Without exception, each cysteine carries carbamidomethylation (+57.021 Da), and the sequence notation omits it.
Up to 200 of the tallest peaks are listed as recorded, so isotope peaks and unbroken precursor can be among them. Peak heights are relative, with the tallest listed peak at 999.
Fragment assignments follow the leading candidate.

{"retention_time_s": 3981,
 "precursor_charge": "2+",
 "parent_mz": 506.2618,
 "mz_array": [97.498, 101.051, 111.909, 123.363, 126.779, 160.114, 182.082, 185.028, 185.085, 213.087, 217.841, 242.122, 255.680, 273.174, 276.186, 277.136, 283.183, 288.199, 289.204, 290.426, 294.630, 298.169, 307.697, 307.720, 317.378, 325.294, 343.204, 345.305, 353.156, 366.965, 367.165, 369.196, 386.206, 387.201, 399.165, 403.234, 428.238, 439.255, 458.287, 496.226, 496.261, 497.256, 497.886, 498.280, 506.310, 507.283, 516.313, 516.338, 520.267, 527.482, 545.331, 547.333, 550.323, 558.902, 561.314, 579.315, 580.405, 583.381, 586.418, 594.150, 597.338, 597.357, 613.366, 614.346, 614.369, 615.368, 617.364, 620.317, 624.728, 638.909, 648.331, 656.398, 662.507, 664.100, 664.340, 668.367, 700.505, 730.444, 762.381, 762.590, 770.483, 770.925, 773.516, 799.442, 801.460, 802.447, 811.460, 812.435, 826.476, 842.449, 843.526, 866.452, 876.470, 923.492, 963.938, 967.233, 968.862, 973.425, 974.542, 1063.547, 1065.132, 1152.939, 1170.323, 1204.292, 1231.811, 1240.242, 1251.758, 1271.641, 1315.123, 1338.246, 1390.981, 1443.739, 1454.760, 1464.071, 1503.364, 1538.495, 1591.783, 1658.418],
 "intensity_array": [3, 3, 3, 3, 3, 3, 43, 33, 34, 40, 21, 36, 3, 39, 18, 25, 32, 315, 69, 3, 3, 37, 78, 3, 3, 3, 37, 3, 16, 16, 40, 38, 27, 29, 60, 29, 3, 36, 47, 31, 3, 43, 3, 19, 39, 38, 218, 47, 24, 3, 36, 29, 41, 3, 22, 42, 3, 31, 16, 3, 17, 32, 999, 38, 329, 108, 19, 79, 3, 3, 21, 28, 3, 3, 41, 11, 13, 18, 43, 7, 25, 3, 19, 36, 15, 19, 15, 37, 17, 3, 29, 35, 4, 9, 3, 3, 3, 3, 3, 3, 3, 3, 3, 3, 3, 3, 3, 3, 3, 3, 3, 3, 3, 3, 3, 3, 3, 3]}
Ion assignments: y2 +IR = 288.199; y3 +D = 403.234; y4 +L = 516.313; y5 +P = 613.366; y6 +W = 799.442; b2 +(+26.02)-EG = 213.087; b3 +W = 399.165; b4 +P = 496.226; y3-17 = 386.206; p-18(2+) = 497.256; internal PLDI = 439.255; y2 13C = 289.204; y5 13C = 614.369; y5 13C2 = 615.368
Top candidate: (+26.02)-EGWPLDIR, 85%
Modifications: an acetaldehyde adduct on the N-terminus
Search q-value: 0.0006
Protein's organism: Homo sapiens
Precursor neutral mass: 1010.509 Da
Order not fixed by the main ion series: E1-G2, I7-R8

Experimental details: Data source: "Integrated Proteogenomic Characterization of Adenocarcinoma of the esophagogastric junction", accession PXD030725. Source organism: Homo sapiens. Enzymatic digestion was performed using trypsin. The mass spectrometer was autoflex.